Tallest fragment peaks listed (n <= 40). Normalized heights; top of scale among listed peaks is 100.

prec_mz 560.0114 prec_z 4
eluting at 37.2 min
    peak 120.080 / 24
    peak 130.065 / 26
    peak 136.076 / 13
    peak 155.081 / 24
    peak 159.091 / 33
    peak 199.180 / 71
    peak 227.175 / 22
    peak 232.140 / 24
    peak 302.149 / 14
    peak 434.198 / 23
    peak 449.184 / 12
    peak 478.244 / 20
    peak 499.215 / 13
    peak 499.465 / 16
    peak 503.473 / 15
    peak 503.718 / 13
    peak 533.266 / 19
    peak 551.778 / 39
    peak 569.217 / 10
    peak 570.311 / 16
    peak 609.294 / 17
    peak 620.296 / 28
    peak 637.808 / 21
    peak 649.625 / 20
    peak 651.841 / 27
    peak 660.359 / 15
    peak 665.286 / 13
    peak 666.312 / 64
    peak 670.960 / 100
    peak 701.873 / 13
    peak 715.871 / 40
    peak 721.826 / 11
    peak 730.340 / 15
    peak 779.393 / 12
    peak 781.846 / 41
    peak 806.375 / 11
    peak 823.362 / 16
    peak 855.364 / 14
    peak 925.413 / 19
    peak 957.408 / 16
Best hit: IIPGFM[+15.9949]CQGGDFTRHNGTGGR
How sure: 0.95
Other contenders: n/a
Monoisotopic mass: 2236.0266 Da; Precursor mass error: -4.5 ppm; Bonds covered: 11 of 20; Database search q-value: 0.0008; Protein's organism: Mus musculus
Fragment annotation:
    peak 120.080 / 24 "immonium F"
    peak 130.065 / 26 "unknown"
    peak 136.076 / 13 "unknown"
    peak 155.081 / 24 "int(PG)"
    peak 159.091 / 33 "unknown"
    peak 199.180 / 71 "a2"
    peak 227.175 / 22 "b2"
    peak 232.140 / 24 "y2"
    peak 302.149 / 14 "int(PGF)"
    peak 434.198 / 23 "unknown"
    peak 449.184 / 12 "int(PGFM[+15.9949])"
    peak 478.244 / 20 "y9++"
    peak 499.215 / 13 "unknown"
    peak 499.465 / 16 "unknown"
    peak 503.473 / 15 "y19++++"
    peak 503.718 / 13 "unknown"
    peak 533.266 / 19 "unknown"
    peak 551.778 / 39 "y10++"
    peak 569.217 / 10 "unknown"
    peak 570.311 / 16 "unknown"
    peak 609.294 / 17 "y11++"
    peak 620.296 / 28 "unknown"
    peak 637.808 / 21 "y12++"
    peak 649.625 / 20 "unknown"
    peak 651.841 / 27 "unknown"
    peak 660.359 / 15 "unknown"
    peak 665.286 / 13 "unknown"
    peak 666.312 / 64 "y13++"
    peak 670.960 / 100 "y19+++"
    peak 701.873 / 13 "unknown"
    peak 715.871 / 40 "unknown"
    peak 721.826 / 11 "y14-NH3++"
    peak 730.340 / 15 "y14++"
    peak 779.393 / 12 "unknown"
    peak 781.846 / 41 "y15++"
    peak 806.375 / 11 "unknown"
    peak 823.362 / 16 "y16-CH4SO++"
    peak 855.364 / 14 "y16++"
    peak 925.413 / 19 "y18-CH4SO++"
    peak 957.408 / 16 "y18++"

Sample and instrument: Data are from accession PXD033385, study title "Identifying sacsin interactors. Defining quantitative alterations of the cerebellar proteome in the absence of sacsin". Organisms in this study: Homo sapiens and Mus musculus. Experimental condition: strain: C57BL/6; material: cerebellum; genotype: wild type; extract: whole tissue lysate (8 M urea); method: Orbitrap Exploris 480. The peptides come from proteins digested with trypsin. The spectra were recorded with HCD fragmentation.